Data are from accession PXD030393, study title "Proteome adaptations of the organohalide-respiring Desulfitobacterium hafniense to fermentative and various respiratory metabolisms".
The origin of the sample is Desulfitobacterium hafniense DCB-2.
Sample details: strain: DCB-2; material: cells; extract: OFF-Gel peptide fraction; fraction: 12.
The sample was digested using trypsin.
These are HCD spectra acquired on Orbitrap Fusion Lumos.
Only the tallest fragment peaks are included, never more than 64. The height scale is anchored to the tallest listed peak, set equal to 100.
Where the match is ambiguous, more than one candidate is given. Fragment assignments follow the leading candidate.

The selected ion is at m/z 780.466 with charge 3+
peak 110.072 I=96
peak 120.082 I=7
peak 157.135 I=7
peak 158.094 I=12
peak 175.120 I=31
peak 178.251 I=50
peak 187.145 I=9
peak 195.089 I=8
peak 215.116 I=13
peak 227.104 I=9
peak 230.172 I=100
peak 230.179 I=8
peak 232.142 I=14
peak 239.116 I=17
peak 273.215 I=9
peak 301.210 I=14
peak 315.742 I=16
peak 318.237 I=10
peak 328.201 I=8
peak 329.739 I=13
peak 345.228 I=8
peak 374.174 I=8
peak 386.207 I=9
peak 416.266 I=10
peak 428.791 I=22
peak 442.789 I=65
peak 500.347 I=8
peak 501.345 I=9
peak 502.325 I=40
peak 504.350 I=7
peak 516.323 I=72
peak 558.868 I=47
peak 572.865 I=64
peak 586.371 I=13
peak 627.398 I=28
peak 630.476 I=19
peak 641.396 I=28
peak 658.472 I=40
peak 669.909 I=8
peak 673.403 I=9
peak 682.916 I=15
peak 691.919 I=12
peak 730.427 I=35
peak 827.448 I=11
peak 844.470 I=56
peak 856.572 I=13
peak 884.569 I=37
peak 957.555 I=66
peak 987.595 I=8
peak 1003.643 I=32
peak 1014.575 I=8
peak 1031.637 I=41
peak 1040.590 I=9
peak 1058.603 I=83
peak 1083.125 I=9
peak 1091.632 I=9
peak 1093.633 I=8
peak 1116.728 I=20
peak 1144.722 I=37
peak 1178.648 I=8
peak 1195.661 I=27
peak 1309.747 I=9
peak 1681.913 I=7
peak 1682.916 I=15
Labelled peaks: 175.120 = y1 +R | 232.142 = y2 +G | 345.228 = y3 +I | 416.266 = y4 +A | 586.371 = y6 +GL | 673.403 = y7 +S | 730.427 = y8 +G | 844.470 = y9 +N | 957.555 = y10 +L | 1058.603 = y11 +T | 1195.661 = y12 +H | 1681.913 = y16 | 301.210 = b1 +(tmt)-A | 658.472 = b2 +K(tmt) | 329.739 = b2++ | 884.569 = b4 +PE | 442.789 = b4++ | 1031.637 = b5 +F | 516.323 = b5++ | 1144.722 = b6 +L | 572.865 = b6++ | 641.396 = b7++ +H | 691.919 = b8++ +T | 158.094 = y1-NH3 | 215.116 = y2-NH3 | 328.201 = y3-NH3 | 827.448 = y9-NH3 | 1040.590 = y11-H2O | 1178.648 = y12-NH3 | 682.916 = b8-H2O++ | 273.215 = a1 | 630.476 = a2 | 856.572 = a4 | 1003.643 = a5 | 1116.728 = a6 | 227.104 = internal PE | 239.116 = internal HT | 374.174 = internal PEF | 386.207 = internal TLNG | 110.072 = H immonium | 120.082 = F immonium | 230.172 = intact tag | 1682.916 = y16 isotope
Plausible peptides:
* (tmt)-AK(tmt)PEFLHTLNGSGLAIGR, 0.99
Chemical formula: C100[13C]8H177N27[15N]2O28
Intensity explained: 79%
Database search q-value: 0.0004
From protein: Serine--tRNA ligase (serS, B8FXX3)
Organism: Desulfitobacterium hafniense
Order taken from the database: P3-E4, G13-L14